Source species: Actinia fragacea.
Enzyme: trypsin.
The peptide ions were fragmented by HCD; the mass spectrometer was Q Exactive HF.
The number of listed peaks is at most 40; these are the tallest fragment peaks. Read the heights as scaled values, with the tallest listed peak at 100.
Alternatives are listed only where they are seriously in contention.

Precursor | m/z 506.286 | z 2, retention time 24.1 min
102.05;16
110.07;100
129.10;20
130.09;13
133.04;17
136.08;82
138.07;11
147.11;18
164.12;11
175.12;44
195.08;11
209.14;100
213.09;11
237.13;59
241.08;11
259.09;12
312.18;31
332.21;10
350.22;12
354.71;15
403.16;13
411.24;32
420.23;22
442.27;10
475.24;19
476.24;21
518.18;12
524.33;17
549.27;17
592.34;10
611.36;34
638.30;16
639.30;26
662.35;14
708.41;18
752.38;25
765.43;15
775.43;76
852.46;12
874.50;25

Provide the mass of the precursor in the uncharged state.
1010.557 Da, where the mass equals 2 times (m/z − 1.00728).

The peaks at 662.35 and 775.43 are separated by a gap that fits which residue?
The distance between the peaks is 113.08, which fits the residue mass of leucine or isoleucine (L/I), 113.08.

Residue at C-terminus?
It is lysine (K).

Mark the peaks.
147.11 [y1 +K], 420.23 [y3 +C[Carbamidomethyl]L], 549.27 [y4 +E], 662.35 [y5 +I], 775.43 [y6 +I], 874.50 [y7 +V], 237.13 [b2 +HV], 350.22 [b3 +I], 592.34 [b5 +IE], 129.10 [y1-H2O], 130.09 [y1-NH3], 332.21 [b3-H2O], 209.14 [a2], 403.16 [int(IEC[Carbamidomethyl])], 102.05 [immonium E], 110.07 [immonium H], 133.04 [immonium C(cam)]

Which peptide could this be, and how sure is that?
HVIIEC[Carbamidomethyl]LK - near certain
Looks chimeric with: QEYDESGPSIVHR [z=3] - 175.12 [y1], 312.18 [y2], 411.24 [y3], 524.33 [y4], 611.36 [y5], 708.41 [y6], 765.43 [y7], 852.46 [y8]